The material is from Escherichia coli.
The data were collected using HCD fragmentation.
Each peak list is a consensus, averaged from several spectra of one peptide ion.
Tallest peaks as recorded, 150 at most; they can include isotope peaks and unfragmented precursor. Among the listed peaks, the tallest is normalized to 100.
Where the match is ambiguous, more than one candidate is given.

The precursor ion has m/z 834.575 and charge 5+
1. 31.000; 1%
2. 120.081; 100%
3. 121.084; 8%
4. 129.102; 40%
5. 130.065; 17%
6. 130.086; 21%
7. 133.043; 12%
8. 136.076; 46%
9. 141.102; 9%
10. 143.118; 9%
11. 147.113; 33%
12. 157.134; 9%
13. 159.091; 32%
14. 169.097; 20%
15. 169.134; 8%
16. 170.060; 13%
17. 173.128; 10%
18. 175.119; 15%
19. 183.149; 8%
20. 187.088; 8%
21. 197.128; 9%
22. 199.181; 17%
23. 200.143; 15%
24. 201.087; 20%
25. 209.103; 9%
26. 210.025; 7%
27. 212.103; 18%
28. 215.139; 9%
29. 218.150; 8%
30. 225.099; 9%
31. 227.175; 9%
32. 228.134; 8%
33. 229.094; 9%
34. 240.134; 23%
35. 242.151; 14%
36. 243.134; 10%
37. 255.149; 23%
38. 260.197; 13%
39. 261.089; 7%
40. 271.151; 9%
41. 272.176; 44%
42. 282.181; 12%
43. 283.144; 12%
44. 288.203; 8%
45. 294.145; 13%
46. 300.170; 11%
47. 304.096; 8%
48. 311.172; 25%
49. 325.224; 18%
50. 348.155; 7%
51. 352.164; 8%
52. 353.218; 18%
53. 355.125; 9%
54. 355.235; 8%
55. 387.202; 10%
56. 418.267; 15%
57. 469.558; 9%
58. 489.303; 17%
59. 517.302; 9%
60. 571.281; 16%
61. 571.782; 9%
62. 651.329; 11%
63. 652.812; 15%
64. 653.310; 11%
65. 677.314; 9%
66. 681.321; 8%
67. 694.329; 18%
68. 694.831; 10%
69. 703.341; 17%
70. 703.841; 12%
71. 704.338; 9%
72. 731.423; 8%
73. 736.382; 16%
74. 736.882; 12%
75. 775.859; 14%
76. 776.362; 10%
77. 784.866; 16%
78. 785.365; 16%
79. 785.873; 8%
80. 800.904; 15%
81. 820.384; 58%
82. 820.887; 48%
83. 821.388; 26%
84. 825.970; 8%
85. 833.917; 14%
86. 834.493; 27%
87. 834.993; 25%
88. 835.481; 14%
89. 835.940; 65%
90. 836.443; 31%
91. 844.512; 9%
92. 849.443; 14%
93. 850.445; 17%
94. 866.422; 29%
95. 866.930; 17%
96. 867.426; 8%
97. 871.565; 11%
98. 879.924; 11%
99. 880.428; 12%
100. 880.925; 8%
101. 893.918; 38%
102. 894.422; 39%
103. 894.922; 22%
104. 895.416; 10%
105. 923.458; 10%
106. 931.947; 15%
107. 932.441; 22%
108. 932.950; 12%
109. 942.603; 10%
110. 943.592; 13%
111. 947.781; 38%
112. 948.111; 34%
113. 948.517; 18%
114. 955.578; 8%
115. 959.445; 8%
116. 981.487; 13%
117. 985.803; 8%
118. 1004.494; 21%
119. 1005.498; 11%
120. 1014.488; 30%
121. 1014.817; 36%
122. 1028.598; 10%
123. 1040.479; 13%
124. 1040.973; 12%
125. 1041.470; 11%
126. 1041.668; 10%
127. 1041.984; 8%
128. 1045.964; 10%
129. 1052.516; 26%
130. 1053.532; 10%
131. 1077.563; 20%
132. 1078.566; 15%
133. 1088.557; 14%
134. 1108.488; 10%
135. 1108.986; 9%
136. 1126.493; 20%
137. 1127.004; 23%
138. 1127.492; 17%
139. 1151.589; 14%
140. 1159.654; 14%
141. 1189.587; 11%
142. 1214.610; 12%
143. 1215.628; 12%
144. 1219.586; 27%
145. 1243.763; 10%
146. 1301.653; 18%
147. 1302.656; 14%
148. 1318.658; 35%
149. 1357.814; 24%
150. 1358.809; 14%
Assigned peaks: 120.08 Imm-F | 121.08 Imm-F 13C | 129.10 y1-H2O | 130.09 y1-NH3 | 133.04 Imm-C(cam) | 147.11 y1 | 197.13 internal TL-H2O | 215.14 internal TL | 225.10 internal SH | 242.15 internal LAG | 260.20 y2 | 261.09 internal ME | 271.15 b2 | 304.10 internal MGD | 352.16 internal VDH | 418.27 y4 | 489.30 y5 | 571.28 b10²⁺ | 571.78 b10²⁺ 13C | 651.33 y12²⁺ | 652.81 b11²⁺ | 653.31 b11²⁺ 13C | 677.31 b6 | 694.33 b12-H2O²⁺ | 694.83 b12-H2O²⁺ 13C | 703.34 b12²⁺ | 703.84 b12²⁺ 13C | 704.34 b12²⁺ 13C2 | 736.38 y14²⁺ | 736.88 y14²⁺ 13C | 775.86 b13-H2O²⁺ | 776.36 b13-H2O²⁺ 13C | 784.87 b13²⁺ | 785.37 b13²⁺ 13C | 785.87 b13²⁺ 13C2 | 800.90 y15²⁺ | 820.38 b14²⁺ | 820.89 b14²⁺ 13C | 821.39 b14²⁺ 13C2 | 849.44 y8 | 866.42 y16²⁺ | 866.93 y16²⁺ 13C | 867.43 y16²⁺ 13C2 | 893.92 b15²⁺ | 894.42 b15²⁺ 13C | 894.92 b15²⁺ 13C2 | 895.42 b15²⁺ 13C3 | 931.95 y17²⁺ | 932.44 y17²⁺ 13C | 932.95 y17²⁺ 13C2 | 948.52 y9 | 959.45 b16²⁺ | 1004.49 b9 | 1005.50 b9 13C | 1040.48 y19²⁺ | 1040.97 y19²⁺ 13C | 1041.47 y19²⁺ 13C2 | 1041.98 y19²⁺ 13C3 | 1077.56 y10 | 1078.57 y10 13C | 1126.49 y21²⁺ | 1127.00 y21²⁺ 13C | 1127.49 y21²⁺ 13C2 | 1214.61 y11 | 1215.63 y11 13C | 1301.65 y12 | 1302.66 y12 13C
Rank 1: NRPGHDIVDHYTYAFMGDGC[Carbamidomethyl]MMEGISHEVC[Carbamidomethyl]SLAGTLK
Assignment confidence: secure
Modified residues: carbamidomethylation on C20 and carbamidomethylation on C30; Molecular formula: C177H270N50O57S5; Monoisotopic mass: 4167.8369 Da; Explained intensity: 48%; Bond coverage: 24 of 36; Protein match: Transketolase 1 (tktA, P27302); Location: 138-174; Protein's organism: Escherichia coli; Order taken from the database: N1-R2, P3-D6, I7-D9, G17-D18, G19-C20, G24-I25, C30-L32, G34-T35